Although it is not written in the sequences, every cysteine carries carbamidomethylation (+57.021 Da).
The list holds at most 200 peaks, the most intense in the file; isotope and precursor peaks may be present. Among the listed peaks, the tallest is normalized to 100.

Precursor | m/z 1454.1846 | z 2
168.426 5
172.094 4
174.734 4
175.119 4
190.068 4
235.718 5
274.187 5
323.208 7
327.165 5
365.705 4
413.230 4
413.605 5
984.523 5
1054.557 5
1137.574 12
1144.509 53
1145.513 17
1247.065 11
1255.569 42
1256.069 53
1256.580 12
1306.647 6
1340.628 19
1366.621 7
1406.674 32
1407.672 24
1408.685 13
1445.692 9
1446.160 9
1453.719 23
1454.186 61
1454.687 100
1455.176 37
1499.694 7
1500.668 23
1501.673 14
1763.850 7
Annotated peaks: 175.119 (y1), 274.187 (y2), 1144.509 (y9), 1340.628 (y11), 1500.668 (y12), 1255.569 (y21++), 1306.647 (b12), 1763.850 (b16), 1247.065 (y21-NH3++), 1445.692 (p-NH3++), 1454.186 (p++), 323.208 (int. PPK), 1145.513 (y9 M+1), 1256.069 (y21++ M+1), 1256.580 (y21++ M+2), 1454.687 (p++ M+1), 1501.673 (y12 M+1)
Candidates, best first: {"VIANPPKAEEEQTCPVPQEEEEEVR": "90%"}
Modifications: only the fixed ones
Molecular formula: C122H195N33O47S
Calculated monoisotopic mass: 2906.3604 Da
Precursor error: -2.0 ppm
Share of listed intensity explained: 68%
Source protein: Adiponectin receptor protein 1 (ADIPOR1, Q96A54)
Precursor neutral mass: 2906.355 Da

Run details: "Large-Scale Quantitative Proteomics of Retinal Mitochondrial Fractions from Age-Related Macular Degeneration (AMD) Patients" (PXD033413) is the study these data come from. The analysed material came from Homo sapiens. Conditions of this sample: material: retinal pigment epithelium, organelle-enriched fraction; clinical group: early AMD (Minnesota Grading System stage 2). The peptides come from proteins digested with trypsin. MS used: Orbitrap Fusion Lumos.